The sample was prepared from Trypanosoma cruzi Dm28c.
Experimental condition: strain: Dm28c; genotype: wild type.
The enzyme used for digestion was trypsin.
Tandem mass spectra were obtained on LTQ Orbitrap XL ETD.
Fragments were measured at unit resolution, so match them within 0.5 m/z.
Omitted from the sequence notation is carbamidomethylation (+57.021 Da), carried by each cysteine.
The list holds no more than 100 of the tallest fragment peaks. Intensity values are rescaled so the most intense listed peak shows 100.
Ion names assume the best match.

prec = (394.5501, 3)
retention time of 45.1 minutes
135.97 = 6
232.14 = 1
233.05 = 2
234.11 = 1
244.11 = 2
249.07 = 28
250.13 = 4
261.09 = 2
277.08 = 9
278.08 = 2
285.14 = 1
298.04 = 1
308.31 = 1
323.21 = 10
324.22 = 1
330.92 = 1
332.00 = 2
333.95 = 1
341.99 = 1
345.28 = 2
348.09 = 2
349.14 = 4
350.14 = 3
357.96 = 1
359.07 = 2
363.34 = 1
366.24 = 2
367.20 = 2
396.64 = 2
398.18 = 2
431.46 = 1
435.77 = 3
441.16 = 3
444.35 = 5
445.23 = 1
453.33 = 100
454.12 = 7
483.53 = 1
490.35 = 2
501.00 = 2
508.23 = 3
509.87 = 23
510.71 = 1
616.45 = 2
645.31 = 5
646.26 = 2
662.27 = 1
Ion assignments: 345.28 (y3), 508.23 (y4), 645.31 (y5), 323.21 (y5(2+)), 453.33 (y7(2+)), 509.87 (y8(2+)), 277.08 (b2), 444.35 (y7-H2O(2+)), 249.07 (a2), 646.26 (y5 13C)
Proposed peptide: YILFHYTPK
Confidence in the match: 0.99
Elemental formula: C60H84N12O13
Theoretical neutral mass: 1180.6281 Da
Precursor error: +0.3 ppm
Explained intensity: 72%
Protein's organism: Trypanosoma cruzi
Neutral mass: 1180.628 Da